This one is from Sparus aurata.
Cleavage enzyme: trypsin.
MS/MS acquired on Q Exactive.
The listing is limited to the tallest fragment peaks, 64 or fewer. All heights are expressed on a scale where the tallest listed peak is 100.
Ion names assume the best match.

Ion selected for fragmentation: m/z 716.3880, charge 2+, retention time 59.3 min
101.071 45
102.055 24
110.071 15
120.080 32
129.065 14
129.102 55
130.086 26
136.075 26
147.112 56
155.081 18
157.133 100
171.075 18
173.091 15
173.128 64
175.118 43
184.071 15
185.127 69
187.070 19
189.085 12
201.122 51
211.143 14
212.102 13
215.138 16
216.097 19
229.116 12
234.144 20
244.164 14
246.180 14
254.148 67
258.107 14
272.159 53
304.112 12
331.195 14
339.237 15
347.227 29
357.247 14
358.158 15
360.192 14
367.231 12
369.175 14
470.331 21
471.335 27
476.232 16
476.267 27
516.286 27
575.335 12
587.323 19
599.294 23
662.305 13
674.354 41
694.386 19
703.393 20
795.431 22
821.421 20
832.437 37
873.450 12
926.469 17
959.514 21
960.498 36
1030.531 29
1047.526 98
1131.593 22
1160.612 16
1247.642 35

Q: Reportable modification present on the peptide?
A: Nope.

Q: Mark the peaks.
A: y_1 +K = 147.112, y_2 +V = 246.180, y_3 +T = 347.227, y_4 +E = 476.267, y_5 +V = 575.335, y_6 +Q = 703.393, y_7 +E = 832.437, y_8 +Q = 960.498, y_9 +S = 1047.526, y_10 +L = 1160.612, y_11 +S = 1247.642, b_2 +AL = 185.127, b_3 +S = 272.159, y_1-H2O = 129.102, y_1-NH3 = 130.086, b_3-H2O = 254.148, b_4-H2O = 367.231, a_2 = 157.133, a_3 = 244.164, internal-LS-CO = 173.128, internal-LS = 201.122, internal-SQ = 216.097, internal-VE = 229.116, internal-QE = 258.107, Imm-Q = 101.071, Imm-E = 102.055

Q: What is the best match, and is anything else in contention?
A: {"ALSLSQEQVETVK": "99%"}

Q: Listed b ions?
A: b2 and b3.

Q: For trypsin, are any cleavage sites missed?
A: It has none.